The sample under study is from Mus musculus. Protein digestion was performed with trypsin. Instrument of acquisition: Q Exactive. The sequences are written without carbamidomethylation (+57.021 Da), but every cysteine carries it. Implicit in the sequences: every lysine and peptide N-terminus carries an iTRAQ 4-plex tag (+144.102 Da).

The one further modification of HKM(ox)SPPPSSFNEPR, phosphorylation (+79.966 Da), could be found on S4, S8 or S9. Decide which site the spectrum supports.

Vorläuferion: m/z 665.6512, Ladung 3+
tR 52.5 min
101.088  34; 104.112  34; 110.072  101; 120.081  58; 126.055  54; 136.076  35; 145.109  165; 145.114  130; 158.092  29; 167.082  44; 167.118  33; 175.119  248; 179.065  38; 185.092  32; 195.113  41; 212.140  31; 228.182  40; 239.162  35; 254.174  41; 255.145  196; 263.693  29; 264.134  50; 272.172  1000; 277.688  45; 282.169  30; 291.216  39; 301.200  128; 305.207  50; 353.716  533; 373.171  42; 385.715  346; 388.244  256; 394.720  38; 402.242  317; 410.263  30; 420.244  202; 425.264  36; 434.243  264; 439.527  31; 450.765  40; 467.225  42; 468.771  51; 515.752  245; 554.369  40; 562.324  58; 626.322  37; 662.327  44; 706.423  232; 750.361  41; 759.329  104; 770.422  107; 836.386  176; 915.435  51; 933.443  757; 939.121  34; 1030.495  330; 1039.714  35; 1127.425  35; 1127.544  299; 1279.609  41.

Answer: S4 (HKM(ox)S(ph)PPPSSFNEPR). When tested against y8 at 933.443, y9 at 1030.495 and y10 at 1127.544, the placement at S4 holds and the placement at S8 does not. What is seen for y8 at 933.443, y9 at 1030.495 and y10 at 1127.544 fits S4 and does not fit S9.

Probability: 0.99
Annotated peaks: 175.119 y1, 272.172 y2, 662.327 y5, 836.386 y7, 933.443 y8, 467.225 y8 2+, 1030.495 y9, 515.752 y9 2+, 1127.544 y10, 282.169 b1, 554.369 b2, 277.688 b2 2+, 158.092 y1-NH3, 255.145 y2-NH3, 915.435 y8-H2O, 770.422 b4-H3PO4, 385.715 b4-H3PO4 2+, 434.243 b5-H3PO4 2+, 254.174 a1, 167.082 int(PS-H2O), 167.118 int(PP-CO), 185.092 int(PS), 195.113 int(PP), 110.072 immonium H, 120.081 immonium F, 145.109 whole tag